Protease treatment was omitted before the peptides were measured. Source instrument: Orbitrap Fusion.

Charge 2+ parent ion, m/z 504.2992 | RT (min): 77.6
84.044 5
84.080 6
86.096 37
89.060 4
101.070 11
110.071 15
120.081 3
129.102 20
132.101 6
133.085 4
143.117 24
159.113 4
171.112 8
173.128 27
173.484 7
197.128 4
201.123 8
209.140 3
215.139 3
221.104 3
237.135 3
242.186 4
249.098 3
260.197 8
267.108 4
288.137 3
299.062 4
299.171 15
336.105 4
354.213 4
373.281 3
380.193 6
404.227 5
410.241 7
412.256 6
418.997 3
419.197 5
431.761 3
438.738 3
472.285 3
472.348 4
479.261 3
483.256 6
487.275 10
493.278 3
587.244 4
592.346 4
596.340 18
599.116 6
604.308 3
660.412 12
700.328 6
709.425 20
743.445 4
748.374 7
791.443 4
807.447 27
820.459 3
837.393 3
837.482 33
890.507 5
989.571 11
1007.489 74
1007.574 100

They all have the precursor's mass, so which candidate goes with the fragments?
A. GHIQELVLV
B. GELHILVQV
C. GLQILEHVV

Answer: C
Matching b and y ions: 1 for A, 1 for B and 10 for C.

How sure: confident
Peaks accounted for: immonium L/I at 86.096, y7 at 837.482, a2 at 143.117, y6 at 709.425, y5 at 596.340, immonium H at 110.071, b3 at 299.171, immonium Q at 101.070, b2 at 171.112, y7-18^2 at 410.241, y4 at 483.256, int. LEH at 380.193, b4 at 412.256, immonium E-18 at 84.044, b8 at 890.507, y3 at 354.213, b7 at 791.443, y7-17 at 820.459, int. ILEH at 493.278, int. LEHV at 479.261